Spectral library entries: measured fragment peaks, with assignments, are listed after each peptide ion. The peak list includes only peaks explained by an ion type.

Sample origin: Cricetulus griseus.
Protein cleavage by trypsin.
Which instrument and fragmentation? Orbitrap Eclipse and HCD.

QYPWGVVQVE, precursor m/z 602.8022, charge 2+
<pre>
130.050, 18.4 (y1-H2O)
148.060, 100.0 (y1)
159.091, 14.7 (imm. W)
229.117, 14.3 (y2-H2O)
247.130, 82.5 (y2)
264.135, 25.5 (a2)
292.131, 13.9 (b2)
327.202, 16.1 (VVQ internal)
341.161, 27.6 (PWG internal)
357.180, 20.9 (y3-H2O)
440.228, 49.8 (PWGV internal)
539.299, 26.4 (PWGVV internal)
632.281, 20.0 (b5)
667.356, 27.2 (PWGVVQ internal)
713.338, 16.9 (b6-H2O)
714.328, 23.9 (b6-NH3)
731.347, 65.7 (b6)
830.418, 28.1 (b7)
941.454, 11.8 (b8-NH3)
958.479, 11.3 (b8)
959.480, 11.7 (b8 M+1)
</pre>
Reliability: 99%